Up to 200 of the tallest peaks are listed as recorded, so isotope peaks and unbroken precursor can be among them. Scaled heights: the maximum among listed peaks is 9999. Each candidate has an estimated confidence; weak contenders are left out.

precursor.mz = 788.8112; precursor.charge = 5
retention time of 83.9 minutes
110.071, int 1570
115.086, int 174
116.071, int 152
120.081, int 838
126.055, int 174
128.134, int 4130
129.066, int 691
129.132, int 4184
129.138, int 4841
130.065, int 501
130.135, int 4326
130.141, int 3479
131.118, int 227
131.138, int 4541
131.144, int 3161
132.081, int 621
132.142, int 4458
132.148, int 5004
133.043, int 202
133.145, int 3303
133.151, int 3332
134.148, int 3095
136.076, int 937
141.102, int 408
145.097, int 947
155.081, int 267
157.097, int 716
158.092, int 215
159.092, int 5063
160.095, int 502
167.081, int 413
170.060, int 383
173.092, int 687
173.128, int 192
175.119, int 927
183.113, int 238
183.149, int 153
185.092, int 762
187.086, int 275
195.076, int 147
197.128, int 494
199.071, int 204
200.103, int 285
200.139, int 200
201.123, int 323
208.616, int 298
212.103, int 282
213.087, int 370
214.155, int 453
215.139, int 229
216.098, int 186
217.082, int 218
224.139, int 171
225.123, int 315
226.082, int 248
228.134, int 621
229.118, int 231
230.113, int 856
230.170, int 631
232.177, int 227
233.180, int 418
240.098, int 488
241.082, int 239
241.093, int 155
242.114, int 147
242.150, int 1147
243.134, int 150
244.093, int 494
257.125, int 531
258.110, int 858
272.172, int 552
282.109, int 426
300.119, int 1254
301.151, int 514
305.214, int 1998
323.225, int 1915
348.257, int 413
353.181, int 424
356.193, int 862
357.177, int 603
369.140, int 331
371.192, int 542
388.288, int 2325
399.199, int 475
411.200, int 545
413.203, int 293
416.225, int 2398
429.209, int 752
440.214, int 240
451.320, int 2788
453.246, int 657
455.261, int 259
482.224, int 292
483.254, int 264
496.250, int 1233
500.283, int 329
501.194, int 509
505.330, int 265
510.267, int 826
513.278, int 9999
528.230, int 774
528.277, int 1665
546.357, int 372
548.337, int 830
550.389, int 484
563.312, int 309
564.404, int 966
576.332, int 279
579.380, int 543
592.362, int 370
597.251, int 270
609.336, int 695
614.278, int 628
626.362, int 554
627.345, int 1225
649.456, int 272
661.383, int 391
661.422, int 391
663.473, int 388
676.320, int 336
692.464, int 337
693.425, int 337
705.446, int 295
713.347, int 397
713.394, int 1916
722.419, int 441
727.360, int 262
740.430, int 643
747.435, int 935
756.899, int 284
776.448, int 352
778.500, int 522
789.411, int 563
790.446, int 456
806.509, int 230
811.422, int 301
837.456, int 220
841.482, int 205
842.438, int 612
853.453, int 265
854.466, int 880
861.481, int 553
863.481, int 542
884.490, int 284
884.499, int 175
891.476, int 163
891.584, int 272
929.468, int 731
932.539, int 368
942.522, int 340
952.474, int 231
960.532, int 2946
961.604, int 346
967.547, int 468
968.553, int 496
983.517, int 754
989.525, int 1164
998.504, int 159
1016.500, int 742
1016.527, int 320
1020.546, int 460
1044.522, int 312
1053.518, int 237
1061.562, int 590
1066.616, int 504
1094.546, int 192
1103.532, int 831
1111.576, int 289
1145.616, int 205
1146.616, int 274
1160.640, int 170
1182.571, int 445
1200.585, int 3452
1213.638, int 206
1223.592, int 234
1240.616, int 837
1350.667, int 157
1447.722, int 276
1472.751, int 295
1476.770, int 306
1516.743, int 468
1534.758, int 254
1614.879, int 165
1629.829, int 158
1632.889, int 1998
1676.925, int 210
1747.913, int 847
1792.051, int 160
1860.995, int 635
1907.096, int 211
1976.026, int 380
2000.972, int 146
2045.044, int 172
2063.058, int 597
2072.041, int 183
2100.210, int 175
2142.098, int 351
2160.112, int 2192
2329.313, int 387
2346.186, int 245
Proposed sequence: TAGAQVVLNEQELQLWPSDLDK(tmtpro)PSSSESLPPGSR, 99%
Share of listed intensity explained: 74%
Source protein: 2',3'-cyclic-nucleotide 3'-phosphodiesterase (Cnp, P13233)
Position in protein: 294-327
Neutral mass: 3939.020 Da
Stretches of unproven order: T1-A2, L13-L15, P31-S33
Interpreted peaks:
513.278: y5
159.092: W immonium
132.148: reporter
129.138: reporter
131.138: reporter
132.142: reporter
130.135: reporter
129.132: reporter
128.134: reporter
130.141: reporter
1200.585: y12
133.151: reporter
133.145: reporter
131.144: reporter
134.148: reporter
960.532: internal PSDLDK(tmtpro)
416.225: y4
2160.112: y18
305.214: whole tag
1632.889: y13
713.394: y7
528.277: b6
300.119: internal PSD
496.250: y5-NH3
627.345: b7
242.150: internal LQ
145.097: a2
175.119: y1
854.466: b9
356.193: internal GAQV
258.110: internal EQ
230.113: b3
1747.913: y14
1240.616: b12
1103.532: y11
548.337: internal DK(tmtpro)
510.267: b6-H2O
528.230: internal PSDLD
185.092: internal PS
983.517: b10
429.209: b5
1016.500: y10
929.468: y9
157.097: internal PS-CO
609.336: b7-H2O
129.066: internal AG
173.092: b2
740.430: b8
1860.995: y15
228.134: internal QV
842.438: y8
357.177: internal LNE
2063.058: y17
626.362: y6
411.200: b5-H2O
371.192: internal QEL
257.125: internal GAQ
301.151: b4
501.194: internal NEQE
160.095: W immonium 13C
244.093: internal NE
240.098: internal EQ-H2O
399.199: y4-NH3
214.155: internal LQ-CO
1182.571: y12-H2O
722.419: b8-H2O
282.109: internal PSD-H2O
353.181: internal QEL-H2O
167.081: internal PS-H2O
661.422: internal LDK(tmtpro)
1976.026: y16
776.448: internal DLDK(tmtpro)
2142.098: y18-H2O
500.283: a6
201.123: internal SL
225.123: internal EL-H2O
208.616: y4++
413.203: internal PSDL
1111.576: b11
200.103: y4-NH3++
212.103: b3-H2O
155.081: b2-H2O
226.082: internal NE-H2O
2346.186: y19
183.113: internal SL-H2O
1223.592: b12-NH3
229.118: internal DL
215.139: internal EL-CO
217.082: internal SE
158.092: y1-NH3
199.071: internal SE-H2O
200.139: internal QV-CO
1094.546: b11-NH3
173.128: internal SL-CO
216.098: internal NE-CO
2045.044: y17-H2O
1614.879: y13-H2O
243.134: internal EL
242.114: internal PGS

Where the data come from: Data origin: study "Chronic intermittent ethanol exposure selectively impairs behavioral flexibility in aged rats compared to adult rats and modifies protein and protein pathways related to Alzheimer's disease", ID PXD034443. The origin of the sample is Rattus norvegicus. Recorded for this sample: material: hippocampus; time: aged (70 weeks old at start); tmt mix: ethanol gavage and water gavage rats; fraction: 17. The sample was digested using trypsin. The instrument used was Q Exactive HF.